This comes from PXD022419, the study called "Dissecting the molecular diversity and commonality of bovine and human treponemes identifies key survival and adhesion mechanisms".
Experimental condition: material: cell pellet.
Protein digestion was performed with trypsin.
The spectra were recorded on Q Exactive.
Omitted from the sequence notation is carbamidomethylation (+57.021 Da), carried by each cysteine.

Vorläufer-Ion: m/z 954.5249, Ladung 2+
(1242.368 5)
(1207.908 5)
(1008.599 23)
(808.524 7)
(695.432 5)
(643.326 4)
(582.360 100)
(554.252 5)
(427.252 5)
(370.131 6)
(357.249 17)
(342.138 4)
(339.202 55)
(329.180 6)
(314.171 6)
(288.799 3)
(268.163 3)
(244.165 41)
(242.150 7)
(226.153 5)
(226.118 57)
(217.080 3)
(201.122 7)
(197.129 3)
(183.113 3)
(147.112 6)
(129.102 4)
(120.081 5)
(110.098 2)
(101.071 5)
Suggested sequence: GAISGNADTLAELLPQLPK (prob. 0.99)
PTMs: none; Formula: C84H142N22O28; Calculated monoisotopic mass: 1907.0364 Da; Mass error: -0.6 ppm; Precursor neutral mass: 1907.035 Da; Order not shown by the fragments: G1-I3, G5-L10, A11-E12, P15-Q16
Assigned peaks: 582.36 y_5 | 226.12 internal PQ | 339.20 internal LPQ | 244.17 y_2 | 1008.60 y_9 | 357.25 y_3 | 201.12 internal IS | 242.15 b_3 | 808.52 y_7 | 147.11 y_1 | 329.18 b_4 | 314.17 internal LAE | 101.07 a_2 | 427.25 internal LAEL | 554.25 b_7-NH3 | 226.15 y_2-H2O | 695.43 y_6 | 129.10 y_1-H2O | 217.08 internal DT | 183.11 internal IS-H2O